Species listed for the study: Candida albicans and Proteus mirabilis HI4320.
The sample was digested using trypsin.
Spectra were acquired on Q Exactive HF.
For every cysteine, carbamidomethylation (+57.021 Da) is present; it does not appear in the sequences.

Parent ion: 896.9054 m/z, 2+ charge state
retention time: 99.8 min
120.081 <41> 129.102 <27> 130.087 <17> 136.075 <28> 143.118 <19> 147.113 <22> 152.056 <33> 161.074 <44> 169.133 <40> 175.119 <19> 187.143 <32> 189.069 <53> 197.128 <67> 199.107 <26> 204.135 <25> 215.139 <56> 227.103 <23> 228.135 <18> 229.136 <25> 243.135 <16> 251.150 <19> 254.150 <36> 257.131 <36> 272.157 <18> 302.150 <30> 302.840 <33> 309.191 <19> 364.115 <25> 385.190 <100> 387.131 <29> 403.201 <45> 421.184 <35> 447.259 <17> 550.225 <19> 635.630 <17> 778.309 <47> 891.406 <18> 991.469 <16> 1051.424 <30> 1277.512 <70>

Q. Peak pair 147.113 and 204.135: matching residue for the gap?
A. Peak-to-peak difference 57.022; matches glycine (G), residue mass 57.021.

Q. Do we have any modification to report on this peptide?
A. The answer is no.

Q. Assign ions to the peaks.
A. 147.113 y1, 204.135 y2, 421.184 y4, 550.225 y5, 778.309 y7, 891.406 y8, 1051.424 y9, 1277.512 y11, 189.069 b2, 302.150 b3, 403.201 b4, 129.102 y1-H2O, 130.087 y1-NH3, 385.190 b4-H2O, 161.074 a2, 187.143 int LT-CO, 197.128 int LT-H2O, 199.107 int PE-CO, 215.139 int LT, 227.103 int PE, 228.135 int LN, 387.131 int PEC

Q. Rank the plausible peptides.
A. GMLTLPECLNNEGCGK, almost certain